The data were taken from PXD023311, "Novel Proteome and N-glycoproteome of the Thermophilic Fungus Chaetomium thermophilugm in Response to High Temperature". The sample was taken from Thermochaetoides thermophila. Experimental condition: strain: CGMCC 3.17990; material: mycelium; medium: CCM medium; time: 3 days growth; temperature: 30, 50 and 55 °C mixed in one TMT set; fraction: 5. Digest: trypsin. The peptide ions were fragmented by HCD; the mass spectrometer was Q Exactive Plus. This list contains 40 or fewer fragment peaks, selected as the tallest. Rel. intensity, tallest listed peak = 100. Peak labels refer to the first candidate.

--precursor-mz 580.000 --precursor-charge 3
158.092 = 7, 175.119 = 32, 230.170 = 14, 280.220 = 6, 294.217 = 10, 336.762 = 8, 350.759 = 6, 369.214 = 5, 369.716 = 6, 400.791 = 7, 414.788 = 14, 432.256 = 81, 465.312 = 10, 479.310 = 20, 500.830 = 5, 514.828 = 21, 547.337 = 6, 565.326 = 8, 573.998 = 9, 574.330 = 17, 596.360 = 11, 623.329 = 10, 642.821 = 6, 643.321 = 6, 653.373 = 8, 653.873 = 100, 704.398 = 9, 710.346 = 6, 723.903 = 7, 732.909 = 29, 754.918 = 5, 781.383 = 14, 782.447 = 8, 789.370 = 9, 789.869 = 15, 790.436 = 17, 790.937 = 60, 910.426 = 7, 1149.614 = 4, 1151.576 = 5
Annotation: 158.092 y1-NH3+, 175.119 y1+, 230.170 intact tag, 294.217 b1++, 350.759 b2++, 414.788 b3++, 432.256 y4+, 479.310 b4++, 514.828 b5++, 573.998 p-H2O+++, 574.330 p-NH3+++, 596.360 b6++, 653.873 b7++, 704.398 b8++, 710.346 y6+, 723.903 b9-H2O++, 732.909 b9++, 781.383 y7+, 782.447 b10++, 910.426 y8+, 1151.576 y10+
Assignment: (+229.16)-K(+229.16)LQEAYDTGVR
Confidence: very strong
Close rivals: -
Modifications: a TMT 6/10/11-plex tag on the N-terminus and a TMT 6/10/11-plex tag on K1
Molecular formula: C71[13C]8H130N18[15N]2O23
Monoisotopic mass: 1736.9827 Da
Explained intensity: 68%
Bond coverage: 10 of 10
Protein: Putative oxysterol binding protein (CTHT_0051110, G0SDA8)
Order not shown by the fragments: none